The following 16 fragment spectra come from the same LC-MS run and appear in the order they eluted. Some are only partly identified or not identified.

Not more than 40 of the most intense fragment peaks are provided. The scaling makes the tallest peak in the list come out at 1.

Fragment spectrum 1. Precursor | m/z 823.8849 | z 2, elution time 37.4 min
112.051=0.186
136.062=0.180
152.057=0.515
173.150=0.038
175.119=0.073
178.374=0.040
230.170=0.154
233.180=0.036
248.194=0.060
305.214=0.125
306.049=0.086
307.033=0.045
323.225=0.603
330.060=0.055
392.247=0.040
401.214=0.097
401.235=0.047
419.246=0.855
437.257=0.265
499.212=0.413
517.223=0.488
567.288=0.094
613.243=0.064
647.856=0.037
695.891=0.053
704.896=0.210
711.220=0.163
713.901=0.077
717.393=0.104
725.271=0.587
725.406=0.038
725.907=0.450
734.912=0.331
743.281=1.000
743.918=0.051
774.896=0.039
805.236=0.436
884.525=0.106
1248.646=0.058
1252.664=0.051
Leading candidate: [TMTpro]-SAVRPS[Phospho]PS[Phospho]PER, probability 80% or [TMTpro]-S[Phospho]AVRPSPS[Phospho]PER, probability 10%
Neutral mass: 1645.755 Da
Peak labels (best match):
m/z 175.119: y1+
m/z 305.214: whole tag
m/z 392.247: b1+
m/z 401.214: y3+
m/z 567.288: y5-H3PO4+
m/z 774.896: parent-H3PO4++
m/z 884.525: b6-H3PO4+

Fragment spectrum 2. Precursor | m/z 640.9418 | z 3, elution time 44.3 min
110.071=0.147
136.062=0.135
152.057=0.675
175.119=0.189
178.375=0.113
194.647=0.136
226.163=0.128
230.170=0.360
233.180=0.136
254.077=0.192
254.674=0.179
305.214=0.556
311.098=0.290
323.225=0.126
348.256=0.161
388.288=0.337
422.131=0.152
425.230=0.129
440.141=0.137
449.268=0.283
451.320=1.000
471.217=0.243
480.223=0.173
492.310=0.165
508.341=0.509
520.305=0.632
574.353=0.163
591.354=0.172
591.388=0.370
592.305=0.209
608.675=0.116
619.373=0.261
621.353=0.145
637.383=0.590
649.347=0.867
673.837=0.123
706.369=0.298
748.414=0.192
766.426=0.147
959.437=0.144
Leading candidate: [TMTpro]-GSAEGS[Phospho]S[Phospho]DEEGK[TMTpro], probability 99%
Calculated mass: 1919.8048 Da
Intensity explained: 54%
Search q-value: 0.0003
Neutral mass: 1919.804 Da
Order not shown by the fragments: G1-S2, S6-D8
Peak labels:
m/z 226.163: y1++
m/z 254.674: y2++
m/z 305.214: whole tag
m/z 449.268: b2+
m/z 451.320: y1+
m/z 492.310: a3+
m/z 508.341: y2+
m/z 520.305: b3+
m/z 619.373: y3-H2O+
m/z 621.353: a4+
m/z 637.383: y3+
m/z 649.347: b4+
m/z 706.369: b5+
m/z 748.414: y4-H2O+
m/z 766.426: y4+

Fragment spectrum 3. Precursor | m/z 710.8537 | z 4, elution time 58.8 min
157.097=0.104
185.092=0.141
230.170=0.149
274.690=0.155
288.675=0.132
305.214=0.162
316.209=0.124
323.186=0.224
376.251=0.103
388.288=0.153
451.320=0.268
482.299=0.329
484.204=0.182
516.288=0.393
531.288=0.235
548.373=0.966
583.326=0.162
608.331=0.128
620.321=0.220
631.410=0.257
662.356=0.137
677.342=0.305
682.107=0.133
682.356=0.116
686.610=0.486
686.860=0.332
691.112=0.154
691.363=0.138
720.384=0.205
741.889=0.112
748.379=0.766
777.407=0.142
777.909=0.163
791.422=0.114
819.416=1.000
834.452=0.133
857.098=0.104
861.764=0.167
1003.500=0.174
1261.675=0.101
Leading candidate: [TMTpro]-RDS[Phospho]SESQLASTESDK[TMTpro]PTTGR, probability 75% or [TMTpro]-RDSS[Phospho]ESQLASTESDK[TMTpro]PTTGR, probability 10% or [TMTpro]-RDSSES[Phospho]QLASTESDK[TMTpro]PTTGR, probability 5%
Neutral mass: 2839.386 Da
Peak labels (best match):
m/z 288.675: b2++
m/z 305.214: whole tag
m/z 323.186: b3-H3PO4++
m/z 482.299: y6++
m/z 531.288: y5+
m/z 583.326: y8++
m/z 741.889: y11++
m/z 777.407: y12++
m/z 777.909: y12++ isotope

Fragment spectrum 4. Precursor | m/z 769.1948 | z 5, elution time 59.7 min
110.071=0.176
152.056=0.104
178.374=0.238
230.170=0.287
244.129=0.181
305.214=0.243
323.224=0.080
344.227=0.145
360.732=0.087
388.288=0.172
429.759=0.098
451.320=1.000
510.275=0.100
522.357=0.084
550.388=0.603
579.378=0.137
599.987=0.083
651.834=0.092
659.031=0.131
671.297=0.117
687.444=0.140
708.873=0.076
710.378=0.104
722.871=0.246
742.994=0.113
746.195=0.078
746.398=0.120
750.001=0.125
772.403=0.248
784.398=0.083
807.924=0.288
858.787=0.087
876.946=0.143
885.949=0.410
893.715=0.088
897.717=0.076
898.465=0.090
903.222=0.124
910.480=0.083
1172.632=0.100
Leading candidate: [TMTpro]-GEATAERPGEAAVASS[Phospho]PSK[TMTpro]ANGQENGHVK[TMTpro], probability 85%
Calculated mass: 3840.9577 Da
Intensity explained: 58%
Neutral mass: 3840.938 Da
Order not shown by the fragments: G1-R7, P8-E10, S15-N21, G22-E24, N25-G26
Peak labels:
m/z 110.071: immonium H
m/z 244.129: internal-ATA
m/z 305.214: whole tag
m/z 344.227: y3++
m/z 429.759: y5++
m/z 451.320: y1+
m/z 510.275: b7++
m/z 550.388: y2+
m/z 651.834: b10++
m/z 687.444: y3+
m/z 722.871: b12++
m/z 772.403: b13++
m/z 807.924: b14++
m/z 885.949: b16-H3PO4++
m/z 1172.632: y8+

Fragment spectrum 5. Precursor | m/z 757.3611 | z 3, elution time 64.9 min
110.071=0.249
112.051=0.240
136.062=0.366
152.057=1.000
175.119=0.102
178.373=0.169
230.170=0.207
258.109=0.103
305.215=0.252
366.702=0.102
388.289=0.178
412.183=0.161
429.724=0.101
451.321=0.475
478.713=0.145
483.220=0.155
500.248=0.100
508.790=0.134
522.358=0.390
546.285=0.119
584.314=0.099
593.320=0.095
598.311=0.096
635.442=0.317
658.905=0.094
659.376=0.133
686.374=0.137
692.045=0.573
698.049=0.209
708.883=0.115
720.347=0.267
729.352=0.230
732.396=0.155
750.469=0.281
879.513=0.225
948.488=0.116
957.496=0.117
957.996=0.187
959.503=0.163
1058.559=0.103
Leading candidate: [TMTpro]-RS[Phospho]SDGS[Phospho]LSHEDLAK[TMTpro], probability 50% or [TMTpro]-RSS[Phospho]DGS[Phospho]LSHEDLAK[TMTpro], probability 45%
Neutral mass: 2269.061 Da
Peak labels (best match):
m/z 110.071: immonium H
m/z 305.215: whole tag
m/z 366.702: b4-H3PO4++
m/z 451.321: y1+
m/z 478.713: b6-H3PO4++
m/z 508.790: y6++
m/z 522.358: y2+
m/z 635.442: y3+
m/z 732.396: b4-H3PO4+
m/z 750.469: y4+
m/z 879.513: y5+

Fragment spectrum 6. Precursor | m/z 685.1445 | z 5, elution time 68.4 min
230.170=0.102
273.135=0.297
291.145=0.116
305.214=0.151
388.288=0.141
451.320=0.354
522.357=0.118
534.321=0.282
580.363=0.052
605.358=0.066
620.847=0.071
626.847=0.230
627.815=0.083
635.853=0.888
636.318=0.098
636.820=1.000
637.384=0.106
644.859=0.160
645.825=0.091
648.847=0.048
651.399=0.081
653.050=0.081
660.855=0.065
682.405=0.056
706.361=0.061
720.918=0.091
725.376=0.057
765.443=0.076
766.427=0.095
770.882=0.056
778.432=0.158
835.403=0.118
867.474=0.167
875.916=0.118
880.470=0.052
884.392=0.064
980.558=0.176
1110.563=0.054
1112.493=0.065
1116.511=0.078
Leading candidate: [TMTpro]-K[TMTpro]GTGDC[Carbamidomethyl]S[Phospho]DEEVDGK[TMTpro]ADGADAK[TMTpro], probability 98%
Calculated mass: 3420.6862 Da
Intensity explained: 29%
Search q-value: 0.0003
Neutral mass: 3420.686 Da
Order not shown by the fragments: K1-D5, C6-E10, G13-A15, G17-A18
Peak labels:
m/z 305.214: whole tag
m/z 451.320: y1+
m/z 522.357: y2+
m/z 534.321: b5++
m/z 605.358: internal-DGK[TMTpro]
m/z 637.384: y3+
m/z 648.847: b7-H3PO4++
m/z 706.361: b8-H3PO4++
m/z 720.918: y9++
m/z 765.443: y5+
m/z 770.882: b9-H3PO4++
m/z 778.432: y10++
m/z 835.403: b10-H3PO4++
m/z 880.470: y6+
m/z 884.392: b10++

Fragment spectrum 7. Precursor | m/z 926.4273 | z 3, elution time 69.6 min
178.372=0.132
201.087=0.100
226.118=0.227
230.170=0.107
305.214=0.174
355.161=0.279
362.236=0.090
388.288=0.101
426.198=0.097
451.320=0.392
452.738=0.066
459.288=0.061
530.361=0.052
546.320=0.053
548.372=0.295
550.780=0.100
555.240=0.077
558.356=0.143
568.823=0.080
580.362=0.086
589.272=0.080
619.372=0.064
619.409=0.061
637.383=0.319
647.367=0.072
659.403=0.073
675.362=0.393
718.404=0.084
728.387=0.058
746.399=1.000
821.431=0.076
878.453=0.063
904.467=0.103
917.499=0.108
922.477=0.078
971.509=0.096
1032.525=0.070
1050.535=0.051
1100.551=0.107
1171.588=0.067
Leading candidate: [TMTpro]-GPSEAPQEAEAEEGATS[Phospho]DGEK[TMTpro], probability 90% or [TMTpro]-GPSEAPQEAEAEEGAT[Phospho]SDGEK[TMTpro], probability 5%
Calculated mass: 2776.2573 Da
Intensity explained: 72%
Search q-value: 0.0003
Neutral mass: 2776.260 Da
Order not shown by the fragments: P6-Q7, E10-D18
Peak labels (best match):
m/z 201.087: internal-EA
m/z 226.118: internal-PQ
m/z 305.214: whole tag
m/z 355.161: internal-PQE
m/z 362.236: b1+
m/z 426.198: internal-EAPQ
m/z 451.320: y1+
m/z 459.288: b2+
m/z 546.320: b3+
m/z 555.240: internal-PQEAE
m/z 580.362: y2+
m/z 619.372: y3-H2O+
m/z 637.383: y3+
m/z 647.367: a4+
m/z 675.362: b4+
m/z 718.404: a5+
m/z 728.387: b5-H2O+
m/z 746.399: b5+
m/z 821.431: y5-H3PO4+
m/z 922.477: y6-H3PO4+
m/z 971.509: b7+
m/z 1050.535: y8-H3PO4+
m/z 1100.551: b8+
m/z 1171.588: b9+

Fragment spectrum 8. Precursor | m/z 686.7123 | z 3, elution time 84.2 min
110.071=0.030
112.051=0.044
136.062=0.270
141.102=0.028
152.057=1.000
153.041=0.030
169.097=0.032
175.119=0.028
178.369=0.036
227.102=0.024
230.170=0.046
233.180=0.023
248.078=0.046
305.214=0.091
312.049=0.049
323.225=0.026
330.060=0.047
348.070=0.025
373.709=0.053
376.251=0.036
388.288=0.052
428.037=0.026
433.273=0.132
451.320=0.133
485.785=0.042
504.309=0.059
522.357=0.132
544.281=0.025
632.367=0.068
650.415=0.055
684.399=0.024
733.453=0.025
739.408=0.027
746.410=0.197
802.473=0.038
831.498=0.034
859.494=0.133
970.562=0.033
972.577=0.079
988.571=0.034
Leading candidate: [TMTpro]-GAAQNIIPAS[Phospho]TGAAK[TMTpro], probability 55% or [TMTpro]-GAAQNIIPAST[Phospho]GAAK[TMTpro], probability 45%
Neutral mass: 2057.115 Da
Peak labels (best match):
m/z 305.214: whole tag
m/z 433.273: b2+
m/z 451.320: y1+
m/z 504.309: b3+
m/z 522.357: y2+
m/z 632.367: b4+
m/z 650.415: y4+
m/z 733.453: y5-H2O+
m/z 746.410: b5+
m/z 831.498: a6+
m/z 859.494: b6+
m/z 972.577: b7+
m/z 988.571: y8-H3PO4+

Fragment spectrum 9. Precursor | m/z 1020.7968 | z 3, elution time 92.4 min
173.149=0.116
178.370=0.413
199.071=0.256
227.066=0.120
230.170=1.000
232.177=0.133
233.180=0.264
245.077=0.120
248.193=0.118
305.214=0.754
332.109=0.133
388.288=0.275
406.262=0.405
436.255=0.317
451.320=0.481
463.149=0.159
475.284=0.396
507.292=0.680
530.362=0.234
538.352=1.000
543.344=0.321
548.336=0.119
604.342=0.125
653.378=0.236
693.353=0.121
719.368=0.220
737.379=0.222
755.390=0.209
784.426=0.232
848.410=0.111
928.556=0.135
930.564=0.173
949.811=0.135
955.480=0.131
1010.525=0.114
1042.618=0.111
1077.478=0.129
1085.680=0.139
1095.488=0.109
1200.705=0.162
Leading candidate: [TMTpro]-TS[Phospho]FDENDS[Phospho]EELEDK[TMTpro]DSK[TMTpro], probability 95%
Calculated mass: 3059.3719 Da
Intensity explained: 40%
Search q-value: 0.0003
Neutral mass: 3059.369 Da
Order not shown by the fragments: S2-E12
Peak labels:
m/z 305.214: whole tag
m/z 406.262: b1+
m/z 451.320: y1+
m/z 475.284: b2-H3PO4+
m/z 538.352: y2+
m/z 543.344: y4++
m/z 653.378: y3+
m/z 737.379: b4-H3PO4+
m/z 1085.680: y4+
m/z 1095.488: b7-H3PO4+
m/z 1200.705: y5+

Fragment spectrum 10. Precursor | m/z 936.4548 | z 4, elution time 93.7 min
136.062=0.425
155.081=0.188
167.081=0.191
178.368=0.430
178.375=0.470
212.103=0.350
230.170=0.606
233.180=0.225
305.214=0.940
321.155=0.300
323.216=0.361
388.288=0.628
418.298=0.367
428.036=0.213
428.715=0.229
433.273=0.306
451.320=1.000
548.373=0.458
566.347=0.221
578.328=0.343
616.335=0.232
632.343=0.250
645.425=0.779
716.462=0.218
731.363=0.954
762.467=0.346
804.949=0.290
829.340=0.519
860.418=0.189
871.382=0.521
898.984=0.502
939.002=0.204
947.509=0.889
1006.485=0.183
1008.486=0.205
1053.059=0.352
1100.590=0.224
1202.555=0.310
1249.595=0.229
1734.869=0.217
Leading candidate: [TMTpro]-QNS[Phospho]DPTSEGPGPSPNPPSWVRPDNEAPPK[TMTpro], probability 90%
Calculated mass: 3741.7921 Da
Intensity explained: 54%
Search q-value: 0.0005
Neutral mass: 3741.790 Da
Order not shown by the fragments: N2-D4, P5-S13, P14-N15, P17-E25
Peak labels:
m/z 155.081: internal-GP
m/z 212.103: internal-PN
m/z 305.214: whole tag
m/z 323.216: y3++
m/z 433.273: b1+
m/z 451.320: y1+
m/z 548.373: y2+
m/z 616.335: b3-H3PO4+
m/z 645.425: y3+
m/z 716.462: y4+
m/z 731.363: b4-H3PO4+
m/z 829.340: b4+
m/z 898.984: y13++
m/z 939.002: y14-NH3++
m/z 947.509: y14++
m/z 1053.059: y16++
m/z 1202.555: b9-H3PO4+

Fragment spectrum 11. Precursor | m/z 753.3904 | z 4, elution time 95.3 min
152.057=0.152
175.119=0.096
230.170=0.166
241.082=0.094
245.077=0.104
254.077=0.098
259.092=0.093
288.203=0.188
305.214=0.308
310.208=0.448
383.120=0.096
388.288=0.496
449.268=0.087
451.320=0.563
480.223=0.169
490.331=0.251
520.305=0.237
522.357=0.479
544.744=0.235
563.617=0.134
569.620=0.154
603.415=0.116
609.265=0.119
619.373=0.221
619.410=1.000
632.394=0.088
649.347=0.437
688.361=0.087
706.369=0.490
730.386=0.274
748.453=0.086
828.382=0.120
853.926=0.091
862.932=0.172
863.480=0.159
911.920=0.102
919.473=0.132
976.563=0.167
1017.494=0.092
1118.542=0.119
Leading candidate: [TMTpro]-GSAEGSS[Phospho]DEEGK[TMTpro]LVIDEPAK[TMTpro], probability 70% or [TMTpro]-GSAEGS[Phospho]SDEEGK[TMTpro]LVIDEPAK[TMTpro], probability 25%
Neutral mass: 3009.532 Da
Peak labels (best match):
m/z 241.082: internal-EE-H2O
m/z 245.077: internal-DE
m/z 259.092: internal-EE
m/z 305.214: whole tag
m/z 310.208: y3++
m/z 449.268: b2+
m/z 451.320: y1+
m/z 490.331: internal-GK[TMTpro]
m/z 520.305: b3+
m/z 522.357: y2+
m/z 603.415: internal-GK[TMTpro]L
m/z 619.373: internal-EGK[TMTpro]
m/z 619.410: y3+
m/z 649.347: b4+
m/z 688.361: b5-H2O+
m/z 706.369: b5+
m/z 748.453: y4+
m/z 862.932: b12-H3PO4++
m/z 863.480: y5+
m/z 911.920: b12++
m/z 919.473: b13-H3PO4++
m/z 976.563: y6+

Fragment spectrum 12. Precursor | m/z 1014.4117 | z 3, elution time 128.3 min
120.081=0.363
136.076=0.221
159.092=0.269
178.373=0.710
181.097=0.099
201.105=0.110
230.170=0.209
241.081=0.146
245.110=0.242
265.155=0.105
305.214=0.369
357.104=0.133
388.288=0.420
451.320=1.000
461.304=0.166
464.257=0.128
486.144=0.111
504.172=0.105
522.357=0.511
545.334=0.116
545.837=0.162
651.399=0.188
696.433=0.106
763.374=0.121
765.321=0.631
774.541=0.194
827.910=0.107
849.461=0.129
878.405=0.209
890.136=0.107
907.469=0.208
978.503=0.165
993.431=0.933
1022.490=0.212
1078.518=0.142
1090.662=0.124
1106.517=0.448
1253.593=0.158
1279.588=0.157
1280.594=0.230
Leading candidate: [TMTpro]-DDDDIDLFGS[Phospho]DDEEES[Phospho]EEAK[TMTpro], probability 99%
Calculated mass: 3040.2132 Da
Intensity explained: 51%
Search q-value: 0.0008
Neutral mass: 3040.213 Da
Order not shown by the fragments: D1-D4, G9-E17
Peak labels:
m/z 120.081: immonium F
m/z 305.214: whole tag
m/z 451.320: y1+
m/z 522.357: y2+
m/z 651.399: y3+
m/z 765.321: b4+
m/z 849.461: y5-H3PO4+
m/z 878.405: b5+
m/z 978.503: y6-H3PO4+
m/z 993.431: b6+
m/z 1078.518: a7+
m/z 1106.517: b7+
m/z 1253.593: b8+

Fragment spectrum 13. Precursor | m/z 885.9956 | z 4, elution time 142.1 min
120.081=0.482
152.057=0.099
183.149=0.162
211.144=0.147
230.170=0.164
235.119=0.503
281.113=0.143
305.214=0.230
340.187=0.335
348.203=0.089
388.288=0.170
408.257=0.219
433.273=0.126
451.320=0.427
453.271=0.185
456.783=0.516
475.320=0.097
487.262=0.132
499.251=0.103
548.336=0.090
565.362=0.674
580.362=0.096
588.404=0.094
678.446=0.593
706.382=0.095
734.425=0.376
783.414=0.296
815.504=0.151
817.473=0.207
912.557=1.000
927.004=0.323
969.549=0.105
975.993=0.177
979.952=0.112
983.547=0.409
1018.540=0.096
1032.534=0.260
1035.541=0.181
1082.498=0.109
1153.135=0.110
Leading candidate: [TMTpro]-QGS[Phospho]FTIDK[TMTpro]PSSNIPIELIPHINK[TMTpro], probability 80% or [TMTpro]-QGSFT[Phospho]IDK[TMTpro]PSSNIPIELIPHINK[TMTpro], probability 20%
Neutral mass: 3539.953 Da
Peak labels (best match):
m/z 120.081: immonium F
m/z 183.149: internal-IP-CO
m/z 211.144: internal-IP
m/z 235.119: internal-PH
m/z 305.214: whole tag
m/z 340.187: internal-PIE
m/z 348.203: internal-IPH
m/z 408.257: y4++
m/z 433.273: b1+
m/z 451.320: y1+
m/z 453.271: internal-IPIE
m/z 456.783: y5++
m/z 499.251: internal-PSSNI
m/z 548.336: y2-NH3+
m/z 565.362: y2+
m/z 678.446: y3+
m/z 706.382: b4-H3PO4+
m/z 734.425: b8-H3PO4++
m/z 783.414: b8++
m/z 815.504: y4+
m/z 912.557: y5+
m/z 927.004: b12-H3PO4++
m/z 975.993: b12++
m/z 983.547: b13-H3PO4++
m/z 1032.534: b13++
m/z 1035.541: b7-H3PO4+
m/z 1153.135: b16-H3PO4++

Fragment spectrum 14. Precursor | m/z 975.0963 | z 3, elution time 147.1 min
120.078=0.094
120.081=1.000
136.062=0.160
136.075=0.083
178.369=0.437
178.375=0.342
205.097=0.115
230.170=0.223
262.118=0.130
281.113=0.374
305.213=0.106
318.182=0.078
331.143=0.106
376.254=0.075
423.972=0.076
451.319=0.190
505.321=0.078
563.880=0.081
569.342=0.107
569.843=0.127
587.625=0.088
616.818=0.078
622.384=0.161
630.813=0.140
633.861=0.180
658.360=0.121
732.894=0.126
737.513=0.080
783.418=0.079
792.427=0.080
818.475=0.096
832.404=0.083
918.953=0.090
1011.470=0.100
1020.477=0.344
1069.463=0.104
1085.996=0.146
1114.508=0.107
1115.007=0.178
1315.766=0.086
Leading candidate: [TMTpro]-AEAK[TMTpro]EES[Phospho]EESDEDMGFGLFD, probability 80% or [TMTpro]-AEAK[TMTpro]EESEES[Phospho]DEDMGFGLFD, probability 5%
Neutral mass: 2922.267 Da
Peak labels (best match):
m/z 120.081: immonium F
m/z 262.118: internal-GFG
m/z 281.113: y2+
m/z 305.213: whole tag
m/z 318.182: internal-FGL
m/z 376.254: b1+
m/z 569.342: b5++
m/z 569.843: b5++ isotope
m/z 633.861: b6++
m/z 732.894: b8-H3PO4++
m/z 1020.477: b13-H3PO4++
m/z 1069.463: b13++
m/z 1085.996: b14-H3PO4++
m/z 1114.508: b15-H3PO4++
m/z 1115.007: b15-H3PO4++ isotope

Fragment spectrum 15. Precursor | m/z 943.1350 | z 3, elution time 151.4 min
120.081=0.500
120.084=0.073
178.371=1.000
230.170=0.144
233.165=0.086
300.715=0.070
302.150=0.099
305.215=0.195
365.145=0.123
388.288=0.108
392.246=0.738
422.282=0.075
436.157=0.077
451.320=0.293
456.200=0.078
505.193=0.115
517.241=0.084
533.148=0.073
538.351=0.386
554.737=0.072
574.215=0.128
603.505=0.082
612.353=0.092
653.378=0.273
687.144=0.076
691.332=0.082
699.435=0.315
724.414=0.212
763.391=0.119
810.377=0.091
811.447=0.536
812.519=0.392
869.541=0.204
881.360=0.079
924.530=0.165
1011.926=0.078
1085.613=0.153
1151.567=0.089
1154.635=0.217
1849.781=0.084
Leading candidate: [TMTpro]-SPPLLGSES[Phospho]PYEDFLSADSK[TMTpro], probability 90%
Calculated mass: 2826.3862 Da
Intensity explained: 60%
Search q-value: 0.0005
Neutral mass: 2826.383 Da
Order not shown by the fragments: P2-L4, S7-E8, S9-F14
Peak labels:
m/z 120.081: immonium F
m/z 305.215: whole tag
m/z 392.246: b1+
m/z 451.320: y1+
m/z 505.193: internal-PYED
m/z 538.351: y2+
m/z 653.378: y3+
m/z 699.435: b4+
m/z 724.414: y4+
m/z 811.447: y5+
m/z 812.519: b5+
m/z 869.541: b6+
m/z 924.530: y6+
m/z 1085.613: b8+
m/z 1154.635: b9-H3PO4+

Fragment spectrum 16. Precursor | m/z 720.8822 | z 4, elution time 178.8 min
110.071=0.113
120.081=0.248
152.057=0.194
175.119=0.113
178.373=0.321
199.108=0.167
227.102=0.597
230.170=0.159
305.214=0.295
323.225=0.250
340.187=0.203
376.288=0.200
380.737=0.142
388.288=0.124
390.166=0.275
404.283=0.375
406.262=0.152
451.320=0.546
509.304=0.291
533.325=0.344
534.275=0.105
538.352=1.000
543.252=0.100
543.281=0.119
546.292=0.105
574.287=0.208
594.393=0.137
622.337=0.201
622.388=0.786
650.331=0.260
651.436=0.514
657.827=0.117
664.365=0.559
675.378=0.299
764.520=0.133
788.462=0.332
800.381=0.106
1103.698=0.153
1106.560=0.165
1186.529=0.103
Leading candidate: [TMTpro]-TWT[Phospho]LC[Carbamidomethyl]GTPEYLAPEIILSK[TMTpro], probability 90%
Calculated mass: 2879.5041 Da
Intensity explained: 41%
Neutral mass: 2879.500 Da
Order not shown by the fragments: W2-A12, P13-I15
Peak labels:
m/z 305.214: whole tag
m/z 340.187: internal-PEI
m/z 390.166: internal-PEY
m/z 406.262: b1+
m/z 451.320: y1+
m/z 538.352: y2+
m/z 574.287: internal-PEYLA
m/z 651.436: y3+
m/z 675.378: b3-H3PO4+
m/z 764.520: y4+
m/z 788.462: b4-H3PO4+
m/z 1103.698: y7+
m/z 1106.560: b7-H3PO4+
m/z 1186.529: b7-H2O+

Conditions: Organism of origin: Mus musculus. Enzymatic digestion was performed using trypsin. Fragmentation was carried out by HCD, with Orbitrap Fusion Lumos as the instrument.